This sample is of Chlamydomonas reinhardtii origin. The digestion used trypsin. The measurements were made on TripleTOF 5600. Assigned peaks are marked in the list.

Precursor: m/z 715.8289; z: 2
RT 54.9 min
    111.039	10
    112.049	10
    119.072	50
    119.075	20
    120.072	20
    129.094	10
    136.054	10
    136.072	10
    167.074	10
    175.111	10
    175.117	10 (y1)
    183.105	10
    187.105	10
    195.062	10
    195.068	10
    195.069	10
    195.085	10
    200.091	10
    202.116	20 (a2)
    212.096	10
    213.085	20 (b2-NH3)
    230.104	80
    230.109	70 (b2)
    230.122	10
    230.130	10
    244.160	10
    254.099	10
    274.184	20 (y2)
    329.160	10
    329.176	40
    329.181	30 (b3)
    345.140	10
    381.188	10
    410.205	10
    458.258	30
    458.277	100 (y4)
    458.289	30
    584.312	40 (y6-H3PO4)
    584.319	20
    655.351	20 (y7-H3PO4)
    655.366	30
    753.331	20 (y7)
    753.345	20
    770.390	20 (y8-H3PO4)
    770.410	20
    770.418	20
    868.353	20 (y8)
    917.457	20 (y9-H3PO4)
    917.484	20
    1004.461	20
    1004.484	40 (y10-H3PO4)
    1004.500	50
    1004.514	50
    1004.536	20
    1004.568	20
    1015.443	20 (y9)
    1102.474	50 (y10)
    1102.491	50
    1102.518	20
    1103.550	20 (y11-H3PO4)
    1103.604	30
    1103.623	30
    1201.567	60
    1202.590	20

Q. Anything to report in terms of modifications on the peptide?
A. Yes. What should be reported: phosphorylation on S9.

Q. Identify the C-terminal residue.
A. R, arginine.

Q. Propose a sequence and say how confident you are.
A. TQVSFDAGS[Phospho]PSVR - 0.98

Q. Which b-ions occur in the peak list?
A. b2 and b3.

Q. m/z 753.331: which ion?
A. m/z 753.331 is due to y7, that is, the last 7 residues (AGSPSVR), charge 1+.

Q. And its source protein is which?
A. Uncharacterized protein (CHLRE_16g680150v5, A0A2K3CV55), residues 2225 to 2237.